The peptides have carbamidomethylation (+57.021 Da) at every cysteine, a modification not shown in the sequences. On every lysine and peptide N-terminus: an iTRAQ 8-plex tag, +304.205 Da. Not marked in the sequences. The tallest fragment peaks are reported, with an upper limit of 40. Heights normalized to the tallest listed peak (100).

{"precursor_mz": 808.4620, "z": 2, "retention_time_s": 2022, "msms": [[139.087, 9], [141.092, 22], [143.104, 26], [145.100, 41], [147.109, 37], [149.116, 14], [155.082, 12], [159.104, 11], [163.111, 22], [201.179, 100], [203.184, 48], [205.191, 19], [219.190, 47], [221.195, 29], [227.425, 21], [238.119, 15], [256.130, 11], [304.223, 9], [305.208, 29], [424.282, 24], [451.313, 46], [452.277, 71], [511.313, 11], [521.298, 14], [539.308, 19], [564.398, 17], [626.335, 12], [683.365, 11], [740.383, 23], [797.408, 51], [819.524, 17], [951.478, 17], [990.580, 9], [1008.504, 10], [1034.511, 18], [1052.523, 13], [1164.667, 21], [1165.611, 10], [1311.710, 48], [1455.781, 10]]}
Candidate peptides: {"FSSGGGPGTLK": 0.99}
Modifications: only the fixed ones
Molecular formula: C58[13C]14H118N18[15N]2O21
Calculated mass: 1614.9191 Da
Mass error: -6.0 ppm
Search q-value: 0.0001
Order not fixed by the main ion series: P7-G8
What each peak is: 155.082: int(GP), 256.130: int(PGT), 305.208: cleaved tag, 424.282: a1, 451.313: y1, 452.277: b1, 511.313: a2, 521.298: b2-H2O, 539.308: b2, 564.398: y2, 626.335: b3, 683.365: b4, 740.383: b5, 797.408: b6, 819.524: y5, 951.478: b8, 990.580: y8, 1034.511: b9-H2O, 1052.523: b9, 1165.611: b10

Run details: The specimen is from Capra hircus. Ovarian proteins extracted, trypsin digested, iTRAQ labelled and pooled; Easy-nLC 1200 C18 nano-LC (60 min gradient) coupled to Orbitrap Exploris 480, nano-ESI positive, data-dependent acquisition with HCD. Recorded for this sample: strain: Anhui white goat; material: ovary; itraq mix: prepubertal and pubertal ovaries. enzyme=trypsin.